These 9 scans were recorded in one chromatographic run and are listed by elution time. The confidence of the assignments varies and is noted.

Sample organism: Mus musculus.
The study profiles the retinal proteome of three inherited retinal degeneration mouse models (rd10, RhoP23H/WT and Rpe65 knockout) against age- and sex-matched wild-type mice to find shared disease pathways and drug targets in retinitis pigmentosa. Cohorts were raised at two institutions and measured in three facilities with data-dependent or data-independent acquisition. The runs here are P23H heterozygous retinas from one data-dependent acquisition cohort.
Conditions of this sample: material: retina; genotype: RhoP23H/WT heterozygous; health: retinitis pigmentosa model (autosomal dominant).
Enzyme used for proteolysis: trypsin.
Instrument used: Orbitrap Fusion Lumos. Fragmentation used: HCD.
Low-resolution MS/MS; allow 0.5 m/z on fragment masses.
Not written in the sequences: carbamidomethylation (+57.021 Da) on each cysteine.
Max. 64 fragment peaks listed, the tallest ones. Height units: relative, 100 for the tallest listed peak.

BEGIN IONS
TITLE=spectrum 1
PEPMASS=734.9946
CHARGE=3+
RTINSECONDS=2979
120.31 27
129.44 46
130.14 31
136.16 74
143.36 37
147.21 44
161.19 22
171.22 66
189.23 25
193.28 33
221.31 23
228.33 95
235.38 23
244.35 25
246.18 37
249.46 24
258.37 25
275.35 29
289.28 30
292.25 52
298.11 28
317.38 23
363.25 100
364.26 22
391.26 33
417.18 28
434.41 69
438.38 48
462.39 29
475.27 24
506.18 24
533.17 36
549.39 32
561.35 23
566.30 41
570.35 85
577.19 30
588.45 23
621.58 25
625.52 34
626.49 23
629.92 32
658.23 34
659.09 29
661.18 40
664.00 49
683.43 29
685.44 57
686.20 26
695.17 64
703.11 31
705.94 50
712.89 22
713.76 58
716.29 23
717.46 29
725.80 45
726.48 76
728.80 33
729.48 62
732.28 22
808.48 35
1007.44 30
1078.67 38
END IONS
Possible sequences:
* STGACFLTDGVYSHEACAQK via the M+1 peak | 90%
Marked peaks:
- 147.21: y1
- 275.35: y2
- 577.19: y5
- 625.52: y11^2+
- 1007.44: y18^2+
- 705.94: y19^3+
- 189.23: b2
- 246.18: b3
- 317.38: b4
- 161.19: a2
- 506.18: y4 or b10^2+
- 728.80: precursor-H2O^3+
- 120.31: imm(F)
- 136.16: imm(Y)

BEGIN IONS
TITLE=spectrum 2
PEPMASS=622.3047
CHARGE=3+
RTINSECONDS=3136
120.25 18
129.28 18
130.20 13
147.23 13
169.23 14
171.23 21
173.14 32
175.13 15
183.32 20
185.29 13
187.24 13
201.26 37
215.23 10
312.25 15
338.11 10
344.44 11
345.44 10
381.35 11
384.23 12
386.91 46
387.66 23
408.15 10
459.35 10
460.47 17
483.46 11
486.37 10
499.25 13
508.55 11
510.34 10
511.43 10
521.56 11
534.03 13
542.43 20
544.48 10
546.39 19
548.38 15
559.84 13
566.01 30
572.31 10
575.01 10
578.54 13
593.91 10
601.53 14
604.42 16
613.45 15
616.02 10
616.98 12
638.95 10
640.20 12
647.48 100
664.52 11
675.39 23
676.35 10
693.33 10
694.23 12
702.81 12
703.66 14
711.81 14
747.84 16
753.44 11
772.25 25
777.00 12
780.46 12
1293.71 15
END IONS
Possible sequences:
* LGGGSAEPLSSQ[Deamidated]SFSFHR | 90%
Marked peaks:
- 175.13: y1
- 312.25: y2
- 459.35: y3
- 546.39: y4
- 693.33: y5
- 780.46: y6
- 542.43: y9^2+
- 1293.71: y11
- 647.48: y11^2+
- 711.81: y12^2+
- 566.01: y16^3+
- 171.23: b2
- 572.31: b7
- 675.39: y5-H2O
- 120.25: imm(F)

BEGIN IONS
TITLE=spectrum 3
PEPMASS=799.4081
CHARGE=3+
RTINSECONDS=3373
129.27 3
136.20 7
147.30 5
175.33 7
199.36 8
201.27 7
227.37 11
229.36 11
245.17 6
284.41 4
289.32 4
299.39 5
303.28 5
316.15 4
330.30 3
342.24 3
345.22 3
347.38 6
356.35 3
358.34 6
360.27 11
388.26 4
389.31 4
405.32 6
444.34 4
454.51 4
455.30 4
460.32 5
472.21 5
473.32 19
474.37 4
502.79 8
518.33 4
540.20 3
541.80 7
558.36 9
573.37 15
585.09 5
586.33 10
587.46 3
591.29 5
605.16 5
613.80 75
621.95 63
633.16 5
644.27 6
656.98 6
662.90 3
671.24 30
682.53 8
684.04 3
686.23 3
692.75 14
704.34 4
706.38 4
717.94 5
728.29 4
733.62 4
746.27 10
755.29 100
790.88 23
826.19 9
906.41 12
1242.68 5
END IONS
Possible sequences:
* LDEDLCAAPAN[Deamidated]GGSVSRPPVTLR | 90%
Marked peaks:
- 175.33: y1
- 389.31: y3
- 682.53: y6
- 585.09: y11^2+
- 613.80: y12^2+
- 671.24: y13^2+
- 755.29: y15^2+
- 790.88: y16^2+
- 826.19: y17^2+
- 229.36: b2
- 358.34: b3
- 473.32: b4
- 201.27: a2
- 330.30: a3
- 558.36: a5
- 586.33: b5 or b11^2+
- 746.27: b6 or y15-H2O^2+
- 906.41: y18^2+ or b18^2+
- 474.37: b4 isotope

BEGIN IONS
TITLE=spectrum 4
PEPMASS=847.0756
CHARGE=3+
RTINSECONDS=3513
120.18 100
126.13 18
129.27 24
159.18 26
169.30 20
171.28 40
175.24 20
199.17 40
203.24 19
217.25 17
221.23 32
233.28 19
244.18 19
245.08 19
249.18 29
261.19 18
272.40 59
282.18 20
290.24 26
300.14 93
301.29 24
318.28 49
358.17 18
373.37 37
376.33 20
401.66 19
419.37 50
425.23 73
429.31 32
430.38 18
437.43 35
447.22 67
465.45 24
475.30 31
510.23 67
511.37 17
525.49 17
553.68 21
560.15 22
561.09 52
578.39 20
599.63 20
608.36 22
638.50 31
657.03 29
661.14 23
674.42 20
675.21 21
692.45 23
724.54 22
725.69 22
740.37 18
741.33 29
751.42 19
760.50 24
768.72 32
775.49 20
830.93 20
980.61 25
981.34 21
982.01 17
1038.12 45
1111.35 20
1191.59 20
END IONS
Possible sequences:
* ESTFLDEGPN[Deamidated]EQEITPLQHTPR | 45%
* ESTFLDEGPNEQ[Deamidated]EITPLQHTPR | 45%
The peaks do not settle the modification site.
Marked peaks (first sequence):
- 175.24: y1
- 272.40: y2
- 373.37: y3
- 510.23: y4
- 638.50: y5
- 751.42: y6
- 376.33: y6^2+
- 475.30: y8^2+
- 830.93: y14^2+
- 1038.12: y18^2+
- 775.49: y20^3+
- 217.25: b2
- 318.28: b3
- 465.45: b4
- 578.39: b5
- 675.21: b12^2+
- 199.17: b2-H2O
- 290.24: a3
- 120.18: imm(F)
- 511.37: y4 isotope

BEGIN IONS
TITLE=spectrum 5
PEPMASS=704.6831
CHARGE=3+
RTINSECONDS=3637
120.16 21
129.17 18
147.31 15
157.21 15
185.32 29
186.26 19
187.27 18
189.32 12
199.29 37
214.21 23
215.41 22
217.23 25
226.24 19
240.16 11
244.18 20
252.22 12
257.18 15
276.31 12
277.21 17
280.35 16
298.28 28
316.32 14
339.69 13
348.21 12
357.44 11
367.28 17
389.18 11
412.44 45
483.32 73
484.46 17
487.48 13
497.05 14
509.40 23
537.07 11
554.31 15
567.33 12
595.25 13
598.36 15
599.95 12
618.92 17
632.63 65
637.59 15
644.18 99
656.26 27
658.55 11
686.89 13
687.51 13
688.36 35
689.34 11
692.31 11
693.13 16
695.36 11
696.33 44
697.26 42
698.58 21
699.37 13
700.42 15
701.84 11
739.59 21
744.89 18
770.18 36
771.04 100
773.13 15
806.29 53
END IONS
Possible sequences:
* ESVNAAFEMTLTEGNKLEK via the M+1 peak | 45%
* ESVNAAFEMTLTEGN[Deamidated]KLEK | 25%
A deamidated peptide is hard to tell from a heavier isotope of the unmodified one.
Marked peaks (first sequence):
- 276.31: y2
- 389.18: y3
- 688.36: y6
- 770.18: y13^2+
- 806.29: y14^2+
- 483.32: b5-H2O
- 554.31: b6-H2O
- 316.32: b3 or y5^2+
- 632.63: y11^2+ or y17^3+
- 698.58: precursor-H2O^3+
- 120.16: imm(F)
- 484.46: b5-H2O isotope
- 689.34: y6 isotope

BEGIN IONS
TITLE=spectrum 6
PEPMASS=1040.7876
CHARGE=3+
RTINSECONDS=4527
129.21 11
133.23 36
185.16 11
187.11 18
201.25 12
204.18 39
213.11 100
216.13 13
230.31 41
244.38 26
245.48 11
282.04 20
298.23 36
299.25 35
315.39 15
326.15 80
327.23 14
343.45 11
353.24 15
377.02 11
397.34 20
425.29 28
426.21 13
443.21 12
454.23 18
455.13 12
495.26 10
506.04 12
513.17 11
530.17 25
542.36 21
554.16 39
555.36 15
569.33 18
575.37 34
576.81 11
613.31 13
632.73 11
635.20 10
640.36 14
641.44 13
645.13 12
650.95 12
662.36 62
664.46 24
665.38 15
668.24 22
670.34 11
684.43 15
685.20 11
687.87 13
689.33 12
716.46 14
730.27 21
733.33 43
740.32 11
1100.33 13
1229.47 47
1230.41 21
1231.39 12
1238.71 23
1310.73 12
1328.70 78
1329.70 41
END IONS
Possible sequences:
* APLATGEDDDDEVPDLVENFDEASKNEAN via the M+1 peak | 85%
Marked peaks:
- 133.23: y1
- 204.18: y2
- 575.37: y5
- 662.36: y6
- 733.33: y7
- 1238.71: y11
- 684.43: y12^2+
- 353.24: b4
- 454.23: b5
- 640.36: b7
- 1100.33: b11
- 1328.70: b13
- 187.11: y2-NH3
- 716.46: y7-NH3
- 1229.47: b12 or b23^2+
- 1329.70: b13 isotope

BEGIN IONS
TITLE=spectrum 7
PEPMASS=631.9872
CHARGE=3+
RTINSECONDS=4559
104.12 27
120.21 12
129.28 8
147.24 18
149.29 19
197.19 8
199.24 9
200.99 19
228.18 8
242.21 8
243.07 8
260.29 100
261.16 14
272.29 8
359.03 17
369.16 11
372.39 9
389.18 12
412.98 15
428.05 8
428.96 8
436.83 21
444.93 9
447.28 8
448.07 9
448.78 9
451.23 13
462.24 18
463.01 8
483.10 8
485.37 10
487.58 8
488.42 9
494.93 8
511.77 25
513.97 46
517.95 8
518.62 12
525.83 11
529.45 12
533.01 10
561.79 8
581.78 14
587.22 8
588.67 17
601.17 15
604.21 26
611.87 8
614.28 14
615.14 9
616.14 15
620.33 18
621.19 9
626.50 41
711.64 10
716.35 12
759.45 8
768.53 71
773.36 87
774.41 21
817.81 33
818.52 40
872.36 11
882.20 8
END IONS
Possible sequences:
* MQVNAEEVVVGDLVEIK plus a sodium ion in place of a proton (+21.982 Da), site not determined | 90%
Marked peaks:
- 147.24: y1
- 260.29: y2
- 389.18: y3
- 488.42: y4
- 716.35: y6
- 773.36: y7
- 872.36: y8
- 436.83: y8^2+
- 711.64: y13^2+
- 768.53: y14^2+
- 882.20: y16^2+
- 462.24: b8^2+
- 511.77: b9^2+
- 759.45: y14-H2O^2+
- 243.07: b2-NH3 or y2-NH3
- 359.03: b3 or y6^2+
- 817.81: b15^2+ or y15^2+
- 104.12: imm(M)
- 774.41: y7 isotope

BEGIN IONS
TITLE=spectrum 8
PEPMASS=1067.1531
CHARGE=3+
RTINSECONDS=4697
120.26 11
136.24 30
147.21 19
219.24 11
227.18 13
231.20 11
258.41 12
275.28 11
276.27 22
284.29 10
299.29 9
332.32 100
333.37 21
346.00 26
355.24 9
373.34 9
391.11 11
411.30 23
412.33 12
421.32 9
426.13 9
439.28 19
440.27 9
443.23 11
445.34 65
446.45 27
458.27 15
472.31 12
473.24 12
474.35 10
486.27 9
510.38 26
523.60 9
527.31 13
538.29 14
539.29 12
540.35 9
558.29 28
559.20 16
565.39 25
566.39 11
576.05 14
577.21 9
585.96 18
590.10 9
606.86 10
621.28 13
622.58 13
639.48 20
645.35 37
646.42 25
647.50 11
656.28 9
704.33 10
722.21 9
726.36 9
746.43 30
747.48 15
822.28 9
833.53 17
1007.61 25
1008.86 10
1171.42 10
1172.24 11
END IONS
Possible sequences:
* FAGYVTSIAATELEDDDDDYSSSTSLLGQK via the M+1 peak | 75%
Marked peaks:
- 147.21: y1
- 275.28: y2
- 332.32: y3
- 445.34: y4
- 558.29: y5
- 645.35: y6
- 746.43: y7
- 833.53: y8
- 1007.61: y10
- 585.96: y11^2+
- 219.24: b2
- 276.27: b3
- 439.28: b4
- 538.29: b5
- 639.48: b6
- 726.36: b7
- 421.32: b4-H2O
- 621.28: b6-H2O
- 136.24: imm(Y)
- 446.45: y4 isotope
- 747.48: y7 isotope

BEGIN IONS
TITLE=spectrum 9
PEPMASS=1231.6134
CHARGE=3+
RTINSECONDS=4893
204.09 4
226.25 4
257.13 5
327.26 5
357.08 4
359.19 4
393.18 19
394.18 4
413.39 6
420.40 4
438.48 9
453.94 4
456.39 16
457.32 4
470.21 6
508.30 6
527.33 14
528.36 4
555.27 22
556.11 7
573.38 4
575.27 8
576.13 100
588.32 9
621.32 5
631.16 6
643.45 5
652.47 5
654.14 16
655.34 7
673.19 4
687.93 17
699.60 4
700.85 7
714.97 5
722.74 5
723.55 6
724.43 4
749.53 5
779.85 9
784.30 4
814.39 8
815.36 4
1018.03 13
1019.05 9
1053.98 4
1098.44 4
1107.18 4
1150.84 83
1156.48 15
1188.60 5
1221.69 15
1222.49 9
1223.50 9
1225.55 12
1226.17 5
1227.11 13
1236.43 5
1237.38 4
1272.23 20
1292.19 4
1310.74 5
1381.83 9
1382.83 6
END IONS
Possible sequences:
* KCLGELICTLN[Deamidated]AANVPAGTEVVCAPPTAYIDFAR | 75%
* KCLGELICTLNAAN[Deamidated]VPAGTEVVCAPPTAYIDFAR | 10%
The peaks do not settle the modification site.
Marked peaks (first sequence):
- 393.18: y3
- 508.30: y4
- 621.32: y5
- 784.30: y6
- 527.33: y9^2+
- 1150.84: y10
- 576.13: y10^2+
- 1221.69: y11
- 1381.83: y12
- 1018.03: y19^2+
- 588.32: b5
- 814.39: b7
- 1188.60: b10
- 652.47: b11^2+
- 687.93: b12^2+
- 723.55: b13^2+
- 1107.18: b21^2+
- 1156.48: b22^2+
- 1272.23: b24^2+
- 394.18: y3 isotope
- 815.36: b7 isotope
- 1222.49: y11 isotope
- 1382.83: y12 isotope